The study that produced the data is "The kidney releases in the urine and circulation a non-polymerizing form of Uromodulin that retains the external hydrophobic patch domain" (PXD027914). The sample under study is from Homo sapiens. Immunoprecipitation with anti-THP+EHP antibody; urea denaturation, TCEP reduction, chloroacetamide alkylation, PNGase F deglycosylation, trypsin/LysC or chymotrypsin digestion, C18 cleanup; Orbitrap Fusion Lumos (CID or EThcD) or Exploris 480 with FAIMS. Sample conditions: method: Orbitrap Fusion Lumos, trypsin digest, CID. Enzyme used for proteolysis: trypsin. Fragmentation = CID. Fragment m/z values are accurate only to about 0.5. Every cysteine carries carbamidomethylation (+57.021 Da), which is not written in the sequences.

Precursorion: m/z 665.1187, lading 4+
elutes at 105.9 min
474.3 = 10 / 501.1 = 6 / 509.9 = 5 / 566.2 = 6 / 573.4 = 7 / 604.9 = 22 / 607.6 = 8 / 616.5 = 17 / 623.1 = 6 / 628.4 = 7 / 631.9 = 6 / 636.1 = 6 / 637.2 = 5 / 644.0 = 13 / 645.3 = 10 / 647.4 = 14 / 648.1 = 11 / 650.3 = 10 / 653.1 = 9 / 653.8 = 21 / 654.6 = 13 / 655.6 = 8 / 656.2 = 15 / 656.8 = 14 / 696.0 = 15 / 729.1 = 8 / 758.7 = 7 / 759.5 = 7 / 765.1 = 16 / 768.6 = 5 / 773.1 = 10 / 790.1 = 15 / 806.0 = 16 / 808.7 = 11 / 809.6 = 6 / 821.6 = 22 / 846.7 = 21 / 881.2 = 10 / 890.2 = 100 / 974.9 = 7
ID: IEVTFKNPLVWVHASPEHVVVTR
Certainty: weak, 45%
Runners-up: other (weak, 55%)
Matched peaks: [(474.3, "y4"), (573.4, "y5"), (616.5, "y11²⁺"), (650.3, "b17³⁺"), (696.0, "b18³⁺"), (773.1, "y20³⁺"), (806.0, "y21³⁺"), (808.7, "y14²⁺"), (974.9, "b17²⁺")]